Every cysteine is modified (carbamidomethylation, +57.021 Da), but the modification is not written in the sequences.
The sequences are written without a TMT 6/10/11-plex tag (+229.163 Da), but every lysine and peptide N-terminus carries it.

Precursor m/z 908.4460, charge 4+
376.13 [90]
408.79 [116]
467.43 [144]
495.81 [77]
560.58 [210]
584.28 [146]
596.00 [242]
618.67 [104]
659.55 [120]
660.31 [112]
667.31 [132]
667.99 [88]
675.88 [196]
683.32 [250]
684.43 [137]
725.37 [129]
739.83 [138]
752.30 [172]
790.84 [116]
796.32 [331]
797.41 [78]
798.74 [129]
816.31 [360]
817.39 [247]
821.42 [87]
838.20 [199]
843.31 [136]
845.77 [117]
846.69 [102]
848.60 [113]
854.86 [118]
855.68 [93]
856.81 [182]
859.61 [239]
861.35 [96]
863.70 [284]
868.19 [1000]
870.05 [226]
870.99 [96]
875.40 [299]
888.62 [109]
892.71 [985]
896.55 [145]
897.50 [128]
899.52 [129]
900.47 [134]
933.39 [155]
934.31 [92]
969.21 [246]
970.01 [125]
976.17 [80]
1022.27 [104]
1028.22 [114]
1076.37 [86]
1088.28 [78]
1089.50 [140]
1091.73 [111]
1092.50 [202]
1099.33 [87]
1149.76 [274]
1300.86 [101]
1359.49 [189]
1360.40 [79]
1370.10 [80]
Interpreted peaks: 376.13 = y_1; 816.31 = y_5; 408.79 = y_5²⁺; 667.31 = y_9²⁺; 584.28 = b_4; 683.32 = b_5; 796.32 = b_6; 933.39 = b_7; 467.43 = b_7²⁺; 495.81 = b_8²⁺; 596.00 = b_10²⁺; 739.83 = b_12²⁺; 854.86 = b_14²⁺; 675.88 = y_10-H3PO4²⁺; 845.77 = b_14-H2O²⁺; 684.43 = b_5 13C; 797.41 = b_6 13C; 934.31 = b_7 13C
Assignment: LGLAVIHGEAQCTELDMDDGRHS[Phospho]PPM[Oxidation]VK
Chance of being right: 99%
Alternative assignments: nothing close
Modified residues: phosphorylation on S23 and oxidation on M26; Molecular formula: C145[13C]8H251N40[15N]2O51PS3; Precursor error: +2.8 ppm; Matched intensity: 26%; Source protein: Phosphoribosyl pyrophosphate synthase-associated protein 1 (Prpsap1, Q9D0M1); Taxon: Mus musculus

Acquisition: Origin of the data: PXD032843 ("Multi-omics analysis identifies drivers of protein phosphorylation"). The biological material was derived from Mus musculus. Sample conditions: strain: Collaborative Cross strains (mixed in multiplex); material: liver; treatment: fasted 6 hours; extract: Fe-NTA phosphopeptide enrichment; multiplexed samples: male and female mice of 58 Collaborative Cross strains plus pooled reference. The proteins were cleaved with trypsin. The spectra were recorded with CID fragmentation. Fragments were measured at unit resolution, so match them within 0.5 m/z.